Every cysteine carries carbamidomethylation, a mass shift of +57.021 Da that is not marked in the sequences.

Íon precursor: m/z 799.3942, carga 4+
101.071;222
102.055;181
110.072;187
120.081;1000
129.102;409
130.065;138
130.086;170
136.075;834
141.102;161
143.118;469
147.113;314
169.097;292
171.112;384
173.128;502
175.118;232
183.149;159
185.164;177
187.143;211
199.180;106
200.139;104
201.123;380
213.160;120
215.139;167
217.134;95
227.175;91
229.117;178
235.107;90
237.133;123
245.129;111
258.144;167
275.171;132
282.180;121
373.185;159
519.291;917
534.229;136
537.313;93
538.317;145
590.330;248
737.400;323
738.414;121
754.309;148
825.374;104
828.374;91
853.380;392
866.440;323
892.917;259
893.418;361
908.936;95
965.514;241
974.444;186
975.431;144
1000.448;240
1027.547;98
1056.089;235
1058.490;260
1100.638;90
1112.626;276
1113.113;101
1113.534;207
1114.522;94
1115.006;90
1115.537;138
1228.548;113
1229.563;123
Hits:
  DRFDGYVFLDNKGQEYPAIVEFAPFQK selected as M+1 85%
  another sequence or form 15%
Mods: none
Calculated monoisotopic mass: 3192.5557 Da
Bond coverage: 16 of 26
From protein: Regulator of nonsense transcripts 3B (UPF3B, Q9BZI7)
Residues the ladder does not order: D1-D4, G5-Y6, N11-E15, P17-A18, P24-F25
Marked peaks: 147.113 -> y1, 275.171 -> y2, 519.291 -> y4, 590.330 -> y5, 737.400 -> y6, 866.440 -> y7, 965.514 -> y8, 534.229 -> b4, 754.309 -> b6, 853.380 -> b7, 1000.448 -> b8, 1113.534 -> b9, 1228.548 -> b10, 892.917 -> b15^2, 974.444 -> b16^2, 1058.490 -> b18^2, 129.102 -> y1-18, 130.086 -> y1-17, 258.144 -> y2-17, 141.102 -> internal PA-28, 169.097 -> internal PA, 185.164 -> internal IV-28, 201.123 -> internal LD-28, 213.160 -> internal IV, 217.134 -> internal PF-28, 229.117 -> internal LD, 245.129 -> internal PF, 282.180 -> internal PAI, 373.185 -> internal PFQ, 101.071 -> Q immonium, 102.055 -> E immonium, 120.081 -> F immonium, 136.075 -> Y immonium, 893.418 -> b15^2+i

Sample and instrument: Biological source: Homo sapiens. Sample conditions: strain: primary erythroid progenitor (CFU-E) cells; material: whole cell lysate; clinical group: healthy donor; treatment: unstimulated, growth factor deprived; method: label-free LC-MS/MS, Q Exactive. Digestion of the proteins employed trypsin. Fragmentation | HCD.